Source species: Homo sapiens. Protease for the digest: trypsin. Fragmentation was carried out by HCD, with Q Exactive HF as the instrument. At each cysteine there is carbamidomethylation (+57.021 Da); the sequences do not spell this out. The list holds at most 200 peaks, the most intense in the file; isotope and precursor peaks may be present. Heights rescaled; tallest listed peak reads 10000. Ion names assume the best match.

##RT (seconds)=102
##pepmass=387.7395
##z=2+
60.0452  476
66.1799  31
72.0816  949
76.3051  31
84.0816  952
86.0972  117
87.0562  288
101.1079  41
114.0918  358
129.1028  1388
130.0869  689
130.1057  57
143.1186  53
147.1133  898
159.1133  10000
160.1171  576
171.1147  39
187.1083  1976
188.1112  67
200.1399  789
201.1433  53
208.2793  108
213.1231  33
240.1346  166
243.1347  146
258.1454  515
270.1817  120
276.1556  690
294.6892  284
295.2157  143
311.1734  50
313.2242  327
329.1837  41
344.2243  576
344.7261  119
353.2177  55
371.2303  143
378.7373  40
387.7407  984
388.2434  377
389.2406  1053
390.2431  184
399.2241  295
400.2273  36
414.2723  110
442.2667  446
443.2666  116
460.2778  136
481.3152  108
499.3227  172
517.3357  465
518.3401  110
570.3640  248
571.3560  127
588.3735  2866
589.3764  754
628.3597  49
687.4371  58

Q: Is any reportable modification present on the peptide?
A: No, nothing to report.

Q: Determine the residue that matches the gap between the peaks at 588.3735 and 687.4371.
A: The interval measures 99.0636 and matches valine (V), residue mass 99.0684.

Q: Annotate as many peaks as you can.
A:
mz,ion
147.1133,y1
276.1556,y2
517.3357,y4
588.3735,y5
294.6892,y5^2
687.4371,y6
344.2243,y6^2
187.1083,b2
258.1454,b3
499.3227,b5
129.1028,y1-18
130.0869,y1-17
371.2303,y3-18
570.3640,y5-18
240.1346,b3-18
481.3152,b5-18
60.0452,a1
159.1133,a2
378.7373,precursor-18^2
387.7407,precursor^2
143.1186,internal VA-28
171.1147,internal VA
200.1399,internal AK
243.1347,internal LE
313.2242,internal AKL
442.2667,internal AKLE
72.0816,immonium V
84.0816,immonium K-17
86.0972,immonium L/I
101.1079,immonium K
130.1057,y1-18+i
160.1171,a2+i
188.1112,b2+i
201.1433,internal AK+i
344.7261,y6^2+i
388.2434,precursor^2+i
443.2666,internal AKLE+i
518.3401,y4+i
589.3764,y5+i

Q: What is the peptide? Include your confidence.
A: SVAKLEK, 98%

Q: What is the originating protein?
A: Tropomyosin beta chain (TPM2, P07951), residues 245 to 251; it is shared, with other genes numbering 1.

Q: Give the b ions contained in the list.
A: b2, b3 and b5.

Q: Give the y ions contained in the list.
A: y1, y2, y4, y5 and y6.

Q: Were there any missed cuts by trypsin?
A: Count: 1. Location: after K4.